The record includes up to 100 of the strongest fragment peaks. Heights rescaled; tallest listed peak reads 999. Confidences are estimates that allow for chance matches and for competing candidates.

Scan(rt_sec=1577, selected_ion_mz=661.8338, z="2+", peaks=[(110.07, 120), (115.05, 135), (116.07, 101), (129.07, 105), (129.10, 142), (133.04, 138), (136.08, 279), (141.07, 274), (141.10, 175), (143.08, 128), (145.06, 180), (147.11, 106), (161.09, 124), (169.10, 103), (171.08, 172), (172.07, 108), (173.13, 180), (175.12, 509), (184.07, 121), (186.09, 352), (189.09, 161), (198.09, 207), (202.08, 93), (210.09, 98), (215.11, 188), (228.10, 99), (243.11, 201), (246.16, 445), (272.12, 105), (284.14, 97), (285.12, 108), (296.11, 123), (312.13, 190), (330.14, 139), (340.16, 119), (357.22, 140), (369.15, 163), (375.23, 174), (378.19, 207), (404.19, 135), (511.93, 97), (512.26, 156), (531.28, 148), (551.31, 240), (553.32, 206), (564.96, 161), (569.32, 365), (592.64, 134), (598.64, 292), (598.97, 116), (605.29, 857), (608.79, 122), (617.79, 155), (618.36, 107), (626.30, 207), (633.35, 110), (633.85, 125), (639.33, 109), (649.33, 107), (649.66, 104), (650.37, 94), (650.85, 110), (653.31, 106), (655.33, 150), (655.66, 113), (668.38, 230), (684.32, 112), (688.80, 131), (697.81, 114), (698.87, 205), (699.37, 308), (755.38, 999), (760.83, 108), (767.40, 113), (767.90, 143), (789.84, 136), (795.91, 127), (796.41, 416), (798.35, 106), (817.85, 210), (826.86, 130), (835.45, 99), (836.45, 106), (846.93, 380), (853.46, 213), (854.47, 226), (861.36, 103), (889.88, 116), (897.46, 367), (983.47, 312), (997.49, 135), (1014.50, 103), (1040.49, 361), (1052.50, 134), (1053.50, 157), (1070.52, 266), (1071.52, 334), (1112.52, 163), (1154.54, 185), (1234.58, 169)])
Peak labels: {"147.11": "y1", "684.32": "y6", "997.49": "y8", "1112.52": "y9", "605.29": "y10^2", "129.10": "y1-H2O", "136.08": "Imm-Y"}
ID: LPDAK(+114.04)TDASYK
Confidence in the match: 0.90
Could also be: -
PTMs: a diglycine remnant of ubiquitin on K5; Elemental formula: C57H91N15O21; Precursor mass error: +1.2 ppm; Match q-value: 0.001; Protein match: non-specific serine/threonine protein kinase (A0A0F7SKB4); Position in protein: 544-554; Neutral mass: 1321.653 Da
Looks chimeric with: APNGPMPGGPQGSR (2+), giving b2 169.10, y1 175.12, b4 340.16, y8 755.38, y10 983.47, y11 1040.49, y12 1154.54

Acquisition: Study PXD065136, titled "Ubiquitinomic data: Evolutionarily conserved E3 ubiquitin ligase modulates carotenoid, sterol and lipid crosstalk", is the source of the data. The biological material was derived from Phaffia rhodozyma. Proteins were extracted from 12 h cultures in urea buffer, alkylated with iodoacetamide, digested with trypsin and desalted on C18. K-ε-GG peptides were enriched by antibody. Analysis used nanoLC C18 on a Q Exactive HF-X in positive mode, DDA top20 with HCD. Sample conditions: strain: CBS 6938; genotype: wild type; material: cells; time: 12 h culture; extract: K-ε-GG ubiquitin remnant peptide enrichment. Peptides were generated by digestion with trypsin. The peptide ions were fragmented by HCD; the mass spectrometer was Q Exactive HF-X.